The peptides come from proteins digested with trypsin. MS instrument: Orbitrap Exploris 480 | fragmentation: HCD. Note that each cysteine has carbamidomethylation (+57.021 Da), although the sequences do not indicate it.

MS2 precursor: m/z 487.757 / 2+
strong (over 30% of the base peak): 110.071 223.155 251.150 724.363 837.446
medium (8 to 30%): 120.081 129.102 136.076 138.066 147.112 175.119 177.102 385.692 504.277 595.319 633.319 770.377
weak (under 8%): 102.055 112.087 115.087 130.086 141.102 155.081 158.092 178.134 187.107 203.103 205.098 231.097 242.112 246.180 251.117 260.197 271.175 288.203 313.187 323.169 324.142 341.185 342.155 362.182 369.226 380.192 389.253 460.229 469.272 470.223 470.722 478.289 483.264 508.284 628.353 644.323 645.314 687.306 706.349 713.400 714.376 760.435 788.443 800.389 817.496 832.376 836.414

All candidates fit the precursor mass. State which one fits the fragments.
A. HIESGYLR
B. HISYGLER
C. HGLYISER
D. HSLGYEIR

Answer: A

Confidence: high
Peak annotations: 110.071 [immonium H], 724.363 [y6], 223.155 [a2], 837.446 [y7], 251.150 [b2], 175.119 [y1], 595.319 [y5], 136.076 [immonium Y], 362.182 [b3-H2O], 102.055 [immonium E], 687.306 [b6], 706.349 [y6-H2O], 158.092 [y1-NH3], 112.087 [immonium R-NH3], 380.192 [b3], 271.175 [y2-NH3], 800.389 [b7], 288.203 [y2], 508.284 [y4]